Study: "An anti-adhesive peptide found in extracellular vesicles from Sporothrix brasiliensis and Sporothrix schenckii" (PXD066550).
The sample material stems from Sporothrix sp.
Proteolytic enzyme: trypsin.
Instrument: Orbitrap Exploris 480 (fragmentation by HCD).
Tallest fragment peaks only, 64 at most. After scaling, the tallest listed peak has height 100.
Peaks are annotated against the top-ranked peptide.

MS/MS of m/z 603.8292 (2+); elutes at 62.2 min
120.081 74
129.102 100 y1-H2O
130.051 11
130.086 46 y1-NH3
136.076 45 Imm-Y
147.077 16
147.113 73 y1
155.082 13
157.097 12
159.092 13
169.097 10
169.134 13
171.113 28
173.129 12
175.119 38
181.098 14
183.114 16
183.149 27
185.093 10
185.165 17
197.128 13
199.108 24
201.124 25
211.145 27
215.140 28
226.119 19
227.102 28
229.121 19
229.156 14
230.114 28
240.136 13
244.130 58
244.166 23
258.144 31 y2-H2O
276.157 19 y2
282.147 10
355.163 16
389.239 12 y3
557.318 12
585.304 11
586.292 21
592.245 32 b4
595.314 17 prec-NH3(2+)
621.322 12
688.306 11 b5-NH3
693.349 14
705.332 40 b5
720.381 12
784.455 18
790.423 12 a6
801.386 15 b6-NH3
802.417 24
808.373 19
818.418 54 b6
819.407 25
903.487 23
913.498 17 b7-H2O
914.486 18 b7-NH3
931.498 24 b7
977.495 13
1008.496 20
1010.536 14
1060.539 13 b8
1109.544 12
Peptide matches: {"[Carbamyl]-RYNDLLLEK": "more likely than not"}
Neutral mass: 1205.644 Da